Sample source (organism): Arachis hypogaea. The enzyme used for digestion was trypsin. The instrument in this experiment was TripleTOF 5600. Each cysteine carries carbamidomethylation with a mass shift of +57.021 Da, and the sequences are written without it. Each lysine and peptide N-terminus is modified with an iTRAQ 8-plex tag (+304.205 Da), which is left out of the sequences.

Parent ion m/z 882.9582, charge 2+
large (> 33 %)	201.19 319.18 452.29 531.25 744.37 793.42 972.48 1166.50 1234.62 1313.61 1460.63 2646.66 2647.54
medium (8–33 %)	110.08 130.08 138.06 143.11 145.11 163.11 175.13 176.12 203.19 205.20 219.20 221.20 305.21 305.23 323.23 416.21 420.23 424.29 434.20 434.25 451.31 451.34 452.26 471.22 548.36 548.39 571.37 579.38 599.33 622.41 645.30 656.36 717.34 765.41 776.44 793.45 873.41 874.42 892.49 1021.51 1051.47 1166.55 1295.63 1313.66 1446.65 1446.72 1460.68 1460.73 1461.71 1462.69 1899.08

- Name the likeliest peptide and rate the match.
  - FFGHVEVNPN[+0.9840]GSR - 0.99

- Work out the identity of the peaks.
  y3 at 319.18; b1 at 452.29; y12 at 1313.61; y7 at 744.37; b4 at 793.42; y9 at 972.48; y5 at 531.25; b3 at 656.36; y4 at 434.20; b10 at 1446.72; y11 at 1166.55; y8 at 873.41; b5 at 892.49; a1 at 424.29; y6 at 645.30; y12-H2O at 1295.63

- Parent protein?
  Alpha-1,4 glucan phosphorylase (Ahy_B01g051884, A0A445AN05), residues 214 to 226; it is shared, with other genes numbering 1.